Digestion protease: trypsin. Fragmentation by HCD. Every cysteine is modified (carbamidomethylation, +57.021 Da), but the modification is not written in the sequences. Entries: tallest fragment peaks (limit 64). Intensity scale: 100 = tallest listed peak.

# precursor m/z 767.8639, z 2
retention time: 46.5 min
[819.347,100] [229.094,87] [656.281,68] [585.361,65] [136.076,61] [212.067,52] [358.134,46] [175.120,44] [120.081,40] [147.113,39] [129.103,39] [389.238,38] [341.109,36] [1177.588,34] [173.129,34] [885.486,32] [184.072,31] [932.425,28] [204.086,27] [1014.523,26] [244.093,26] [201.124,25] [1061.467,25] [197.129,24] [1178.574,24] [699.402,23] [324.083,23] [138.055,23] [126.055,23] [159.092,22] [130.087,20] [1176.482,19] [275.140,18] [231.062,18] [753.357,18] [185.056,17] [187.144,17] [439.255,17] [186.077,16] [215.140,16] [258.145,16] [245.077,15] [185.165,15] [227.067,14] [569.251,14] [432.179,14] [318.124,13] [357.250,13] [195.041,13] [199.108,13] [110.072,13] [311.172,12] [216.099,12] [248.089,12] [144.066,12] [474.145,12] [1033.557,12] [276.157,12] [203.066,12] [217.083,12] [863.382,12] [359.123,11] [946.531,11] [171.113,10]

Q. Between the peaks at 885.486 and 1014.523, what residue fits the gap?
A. The gap amounts to 129.037; the matching residue is glutamate (E) at residue mass 129.043.

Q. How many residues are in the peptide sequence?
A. Number of residues: 12.

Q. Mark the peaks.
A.
y1 +K 147.113
y2 +E 276.157
y3 +L 389.238
y5 +PV 585.361
y6 +N 699.402
y7 +W 885.486
y8 +E 1014.523
y9 +Y 1177.588
b2 +NN 229.094
b3 +E 358.134
y1-H2O 129.103
y1-NH3 130.087
y2-H2O 258.145
b2-NH3 212.067
b3-NH3 341.109
internal NPV 311.172
internal PVLE 439.255
immonium Y 136.076
immonium W 159.092

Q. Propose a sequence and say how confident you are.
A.
1. NNEYEWNPVLEK | almost certain, 99%

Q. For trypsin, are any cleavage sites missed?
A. No, none.